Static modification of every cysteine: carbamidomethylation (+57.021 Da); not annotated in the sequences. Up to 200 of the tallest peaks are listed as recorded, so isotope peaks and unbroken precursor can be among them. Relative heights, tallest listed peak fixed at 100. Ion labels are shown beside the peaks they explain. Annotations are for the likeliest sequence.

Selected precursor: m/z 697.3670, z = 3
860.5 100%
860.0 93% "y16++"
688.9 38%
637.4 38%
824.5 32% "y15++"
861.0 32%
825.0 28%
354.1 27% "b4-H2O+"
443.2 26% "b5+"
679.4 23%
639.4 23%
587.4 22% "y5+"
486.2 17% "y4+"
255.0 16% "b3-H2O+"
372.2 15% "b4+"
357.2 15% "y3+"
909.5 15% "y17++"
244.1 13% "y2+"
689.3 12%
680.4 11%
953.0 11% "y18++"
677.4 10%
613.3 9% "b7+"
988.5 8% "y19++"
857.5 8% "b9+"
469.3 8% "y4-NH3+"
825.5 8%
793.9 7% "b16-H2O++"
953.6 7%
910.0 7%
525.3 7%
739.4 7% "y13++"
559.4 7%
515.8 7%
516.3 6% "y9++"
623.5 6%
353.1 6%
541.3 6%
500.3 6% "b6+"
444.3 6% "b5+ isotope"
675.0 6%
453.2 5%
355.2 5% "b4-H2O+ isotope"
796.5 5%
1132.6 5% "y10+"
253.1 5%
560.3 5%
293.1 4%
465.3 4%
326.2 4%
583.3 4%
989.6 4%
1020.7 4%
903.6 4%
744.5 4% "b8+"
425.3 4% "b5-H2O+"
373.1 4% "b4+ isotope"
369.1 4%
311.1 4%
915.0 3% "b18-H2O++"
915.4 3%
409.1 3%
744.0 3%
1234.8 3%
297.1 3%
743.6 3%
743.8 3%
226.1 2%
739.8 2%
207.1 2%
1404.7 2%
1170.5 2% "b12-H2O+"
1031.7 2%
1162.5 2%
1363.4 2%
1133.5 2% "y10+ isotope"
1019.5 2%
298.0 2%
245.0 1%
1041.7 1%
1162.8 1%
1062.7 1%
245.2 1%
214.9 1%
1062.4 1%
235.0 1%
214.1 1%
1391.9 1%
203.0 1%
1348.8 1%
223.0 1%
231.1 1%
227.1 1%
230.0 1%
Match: (carb)-AASVAGLMITTEAMITELPK
Confidence in the match: 90%
Modifications: carbamylation on the N-terminus | Elemental formula: C90H156N22O30S2 | Calculated monoisotopic mass: 2089.0799 Da | Precursor error: -0.4 ppm | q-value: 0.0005 | Protein match: Chaperonin GroEL (groEL, A0A1E7YW66) | Residues: 507-526 | Protein's organism: Acidithiobacillus caldus | Precursor neutral mass: 2089.079 Da | Stretches of unproven order: E12-I15, P19-K20

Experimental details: The sample derives from Acidithiobacillus caldus. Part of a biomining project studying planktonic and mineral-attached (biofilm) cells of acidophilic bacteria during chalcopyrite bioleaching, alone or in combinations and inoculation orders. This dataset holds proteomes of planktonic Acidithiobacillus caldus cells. Conditions of this sample: material: planktonic cells. Proteolysis: trypsin. Instrument for these spectra: LTQ Orbitrap Elite. Fragments were measured at unit resolution, so match them within 0.5 m/z.